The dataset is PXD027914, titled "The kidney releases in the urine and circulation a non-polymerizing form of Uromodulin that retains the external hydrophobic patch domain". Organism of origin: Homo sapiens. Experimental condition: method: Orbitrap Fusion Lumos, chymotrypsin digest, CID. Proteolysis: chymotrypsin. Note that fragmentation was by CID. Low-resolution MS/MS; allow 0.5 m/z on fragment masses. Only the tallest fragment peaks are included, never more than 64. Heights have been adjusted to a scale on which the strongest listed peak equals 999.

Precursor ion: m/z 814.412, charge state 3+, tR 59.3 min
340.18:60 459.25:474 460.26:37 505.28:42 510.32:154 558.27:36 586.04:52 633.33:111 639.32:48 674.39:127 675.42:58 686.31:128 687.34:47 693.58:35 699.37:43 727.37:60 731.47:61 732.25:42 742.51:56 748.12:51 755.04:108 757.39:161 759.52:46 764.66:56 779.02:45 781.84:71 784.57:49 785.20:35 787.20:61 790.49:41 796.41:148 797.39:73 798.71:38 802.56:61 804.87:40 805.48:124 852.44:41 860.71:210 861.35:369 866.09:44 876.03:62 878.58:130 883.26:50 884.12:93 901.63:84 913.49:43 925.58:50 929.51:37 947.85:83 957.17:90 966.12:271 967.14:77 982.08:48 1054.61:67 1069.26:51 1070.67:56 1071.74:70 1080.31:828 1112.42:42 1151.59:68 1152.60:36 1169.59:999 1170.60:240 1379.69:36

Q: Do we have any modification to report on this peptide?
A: No, there is none to report.

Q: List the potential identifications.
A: GPQPVLVHVKDENDQVPHFSQA
Estimated confidence: 0.99
Next best: none found

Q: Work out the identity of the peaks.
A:
1080.31	y19++
510.32	b14+++
878.58	b16++
686.31	y6
674.39	b7-NH3
876.03	y15++
675.42	b7-NH3 isotope
1069.26	b19++
925.58	y16++
982.08	y17++
687.34	y6 isotope
913.49	y8

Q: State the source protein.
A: Cadherin-16 (CDH16, O75309), residues 108 to 129.

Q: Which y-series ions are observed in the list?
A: y6, y8, y15, y16, y17 and y19.

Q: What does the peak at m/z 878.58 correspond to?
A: m/z 878.58 is identified as b16++, representing the first 16 residues (GPQPVLVHVKDENDQV), charge 2+.